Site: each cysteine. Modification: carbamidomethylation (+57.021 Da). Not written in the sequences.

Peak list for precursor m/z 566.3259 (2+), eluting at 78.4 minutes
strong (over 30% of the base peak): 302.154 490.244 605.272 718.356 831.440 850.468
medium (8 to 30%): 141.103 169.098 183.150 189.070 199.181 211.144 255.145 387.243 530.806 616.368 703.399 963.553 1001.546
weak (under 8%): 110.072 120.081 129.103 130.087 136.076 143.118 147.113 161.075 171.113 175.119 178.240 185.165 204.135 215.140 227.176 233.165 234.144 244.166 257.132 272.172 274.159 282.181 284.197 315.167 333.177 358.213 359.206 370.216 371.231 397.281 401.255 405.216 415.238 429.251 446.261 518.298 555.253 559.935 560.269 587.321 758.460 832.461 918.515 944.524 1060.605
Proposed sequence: APLFSGLIEGK [very high, 99%]
Modifications: none; Formula: C53H86N12O15; Monoisotopic mass: 1130.6336 Da; Explained intensity: 28%; Measured neutral mass: 1130.637 Da
Annotation:
imm(F)	120.081
y1-H2O	129.103
y1-NH3	130.087
a2	141.103
y1	147.113
b2	169.098
y2	204.135
b3	282.181
internal-GLI	284.197
y3-H2O	315.167
y3	333.177
internal-PLF	358.213
internal-SGLI	371.231
a4	401.255
internal-LFSG	405.216
b4	429.251
y4	446.261
y10 2+	530.806
y6	616.368
y7	703.399
y8-H2O	832.461
y8	850.468
y9	963.553
y10	1060.605
Further peaks fit a co-eluting peptide: MGLILDMSPR, 2+, precursor 566.79. Ions: y1 175.119, b2 189.070, y2 272.172, b3 302.154, y3 359.206, b4 415.238, y4 490.244, y5 605.272, y6 718.356, y7 831.440, y8 944.524, y9 1001.546

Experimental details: The sample under study is from Moorella thermoacetica ATCC 39073. The sample: strain: ATCC 39073. Digestion enzyme: trypsin. Spectra were acquired by HCD fragmentation; the instrument was Orbitrap Fusion Lumos.